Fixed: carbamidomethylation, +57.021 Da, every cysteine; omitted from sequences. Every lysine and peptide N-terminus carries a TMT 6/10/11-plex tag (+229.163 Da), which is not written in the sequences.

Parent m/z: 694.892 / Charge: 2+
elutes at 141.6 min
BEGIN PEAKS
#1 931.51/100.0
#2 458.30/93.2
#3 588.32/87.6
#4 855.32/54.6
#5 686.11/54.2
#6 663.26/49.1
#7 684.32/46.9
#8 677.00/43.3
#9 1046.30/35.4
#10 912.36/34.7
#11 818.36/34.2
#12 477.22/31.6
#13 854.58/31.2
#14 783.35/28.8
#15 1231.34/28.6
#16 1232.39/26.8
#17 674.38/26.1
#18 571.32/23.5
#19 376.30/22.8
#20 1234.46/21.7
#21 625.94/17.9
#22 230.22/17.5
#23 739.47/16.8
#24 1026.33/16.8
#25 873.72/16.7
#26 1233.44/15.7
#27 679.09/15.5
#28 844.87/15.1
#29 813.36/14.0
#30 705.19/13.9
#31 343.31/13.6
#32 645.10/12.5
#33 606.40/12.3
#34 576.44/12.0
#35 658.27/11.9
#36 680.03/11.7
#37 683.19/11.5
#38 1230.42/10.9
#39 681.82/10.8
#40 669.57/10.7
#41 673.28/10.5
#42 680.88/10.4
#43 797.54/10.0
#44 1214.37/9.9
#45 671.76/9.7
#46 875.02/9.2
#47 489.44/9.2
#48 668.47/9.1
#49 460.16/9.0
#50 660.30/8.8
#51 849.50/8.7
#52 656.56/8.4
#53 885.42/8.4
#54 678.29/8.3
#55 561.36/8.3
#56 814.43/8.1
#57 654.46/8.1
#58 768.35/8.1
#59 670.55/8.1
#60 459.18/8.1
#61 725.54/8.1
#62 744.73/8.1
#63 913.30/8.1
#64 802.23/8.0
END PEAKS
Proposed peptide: LDLLVENMGR, 80%; LDILVENMGR, 15%
Interpreted peaks (best match): b1 343.31, b2 458.30, b2 M+1 459.18, y4-NH3 460.16, y4 477.22, b3 571.32, y5 606.40, b4 684.32, precursor-H2O 2+ 686.11, y6 705.19, b5 783.35, y7 818.36, b6 912.36, b6 M+1 913.30, y8 931.51, b7 1026.33, y9 1046.30

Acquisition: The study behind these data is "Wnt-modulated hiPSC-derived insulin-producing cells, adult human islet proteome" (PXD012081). Sampled organism(s): Homo sapiens. Experimental condition: run type: fraction series; material: hiPSC-derived pancreatic endocrine cells and adult pancreatic islets (mixed in TMT pool); extract: basic pH reversed-phase peptide fraction. Protease for the digest: trypsin. Data were collected with CID fragmentation on Orbitrap Fusion. The fragment scans are low resolution (about ±0.5 m/z).